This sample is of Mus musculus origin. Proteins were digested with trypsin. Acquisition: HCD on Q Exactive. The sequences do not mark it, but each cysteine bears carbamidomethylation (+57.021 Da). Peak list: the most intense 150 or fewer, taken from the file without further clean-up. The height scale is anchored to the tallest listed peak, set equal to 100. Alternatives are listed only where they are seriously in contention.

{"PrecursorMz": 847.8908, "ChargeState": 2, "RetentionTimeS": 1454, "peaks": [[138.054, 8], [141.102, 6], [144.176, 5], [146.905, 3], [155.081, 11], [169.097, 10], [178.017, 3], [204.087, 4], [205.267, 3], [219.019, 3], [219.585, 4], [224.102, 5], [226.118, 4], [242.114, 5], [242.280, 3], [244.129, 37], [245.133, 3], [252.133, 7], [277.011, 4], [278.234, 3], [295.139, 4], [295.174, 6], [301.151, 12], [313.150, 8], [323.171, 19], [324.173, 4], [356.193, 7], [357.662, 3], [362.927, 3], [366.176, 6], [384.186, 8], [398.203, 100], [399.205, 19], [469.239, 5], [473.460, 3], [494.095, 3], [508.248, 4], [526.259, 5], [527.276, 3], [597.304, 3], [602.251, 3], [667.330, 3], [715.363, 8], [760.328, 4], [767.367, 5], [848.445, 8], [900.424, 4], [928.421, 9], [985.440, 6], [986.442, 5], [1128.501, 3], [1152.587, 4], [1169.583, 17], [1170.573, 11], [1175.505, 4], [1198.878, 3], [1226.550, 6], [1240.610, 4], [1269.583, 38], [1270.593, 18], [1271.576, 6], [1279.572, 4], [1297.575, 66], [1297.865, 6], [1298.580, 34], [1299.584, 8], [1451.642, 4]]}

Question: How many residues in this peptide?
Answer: The peptide is 20 residues long.

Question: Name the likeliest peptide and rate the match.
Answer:
1. SGDRGETGPAGPSGAPGPAG (near certain, 99%)

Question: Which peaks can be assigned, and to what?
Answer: 141.102 is int(PA-CO), 155.081 is int(GP), 169.097 is int(PA), 224.102 is int(GPS-H2O), 226.118 is y3-H2O+, 242.114 is int(GPS), 244.129 is y3+, 245.133 is y3+ M+1, 252.133 is int(PGP), 301.151 is y4+, 313.150 is int(AGPS), 323.171 is int(PAGP), 324.173 is int(PAGP) M+1, 398.203 is y5+, 399.205 is y5+ M+1, 469.239 is y6+, 526.259 is y7+, 602.251 is b6+, 760.328 is b8+, 767.367 is y10+, 928.421 is b10+, 985.440 is b11+, 986.442 is b11+ M+1, 1226.550 is b14+, 1269.583 is a15+, 1270.593 is a15+ M+1, 1279.572 is y16+, 1297.575 is b15+, 1298.580 is b15+ M+1, 1299.584 is b15+ M+2, 1451.642 is b17+

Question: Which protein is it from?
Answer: Collagen alpha-1(III) chain (Col3a1, P08121), residues 1060 to 1079.

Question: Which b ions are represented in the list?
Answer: b6, b8, b10, b11, b14, b15 and b17.